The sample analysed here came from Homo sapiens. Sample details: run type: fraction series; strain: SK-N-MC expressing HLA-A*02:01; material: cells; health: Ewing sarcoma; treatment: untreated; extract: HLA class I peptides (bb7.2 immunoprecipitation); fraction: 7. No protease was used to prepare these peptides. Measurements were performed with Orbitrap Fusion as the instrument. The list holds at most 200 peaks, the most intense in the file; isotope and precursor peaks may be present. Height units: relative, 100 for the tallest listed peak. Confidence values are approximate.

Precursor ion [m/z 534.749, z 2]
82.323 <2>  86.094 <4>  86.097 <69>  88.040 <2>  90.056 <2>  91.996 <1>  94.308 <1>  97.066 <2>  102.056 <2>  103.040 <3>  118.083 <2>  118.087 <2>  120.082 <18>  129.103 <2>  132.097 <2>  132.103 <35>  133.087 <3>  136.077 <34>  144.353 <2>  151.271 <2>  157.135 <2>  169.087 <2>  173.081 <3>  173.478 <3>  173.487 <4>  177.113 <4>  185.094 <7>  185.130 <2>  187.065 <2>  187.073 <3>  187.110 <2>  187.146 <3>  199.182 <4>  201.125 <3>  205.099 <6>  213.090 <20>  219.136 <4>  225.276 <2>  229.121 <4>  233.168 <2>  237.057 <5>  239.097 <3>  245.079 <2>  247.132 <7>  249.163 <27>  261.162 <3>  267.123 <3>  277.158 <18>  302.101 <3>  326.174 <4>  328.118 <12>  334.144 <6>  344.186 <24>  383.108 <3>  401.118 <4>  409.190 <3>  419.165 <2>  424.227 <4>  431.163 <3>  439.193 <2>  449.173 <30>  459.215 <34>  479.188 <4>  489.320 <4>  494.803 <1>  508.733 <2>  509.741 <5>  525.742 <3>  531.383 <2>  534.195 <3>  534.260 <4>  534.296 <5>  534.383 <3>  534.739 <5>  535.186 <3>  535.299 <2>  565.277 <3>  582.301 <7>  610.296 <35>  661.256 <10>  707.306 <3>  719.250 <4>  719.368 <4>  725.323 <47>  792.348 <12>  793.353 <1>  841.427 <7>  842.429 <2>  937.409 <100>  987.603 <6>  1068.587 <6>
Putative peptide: YLFGEDPDI (0.99)
Formula: C50H69N9O17 | Protein's organism: Homo sapiens | Precursor neutral mass: 1067.483 Da | Order not shown by the fragments: Y1-L2, G4-E5
What each peak is:
* 937.41 = b8
* 86.10 = immonium L/I
* 725.32 = b6
* 132.10 = y1
* 610.30 = b5
* 136.08 = immonium Y
* 459.22 = y4
* 449.17 = int(FGED)
* 249.16 = a2
* 344.19 = y3
* 213.09 = int(DP)
* 277.16 = b2
* 120.08 = immonium F
* 792.35 = y7
* 328.12 = int(DPD)
* 247.13 = y2
* 185.09 = int(DP-CO)
* 582.30 = a5
* 334.14 = int(FGE)
* 205.10 = int(FG)
* 424.23 = b3
* 326.17 = y3-H2O
* 229.12 = y2-H2O
* 302.10 = int(GED)
* 187.07 = int(GE)
* 707.31 = b6-H2O
* 261.16 = int(LF)
* 245.08 = int(ED)
* 88.04 = immonium D
* 233.17 = int(LF-CO)
* 102.06 = immonium E
* 793.35 = y7+i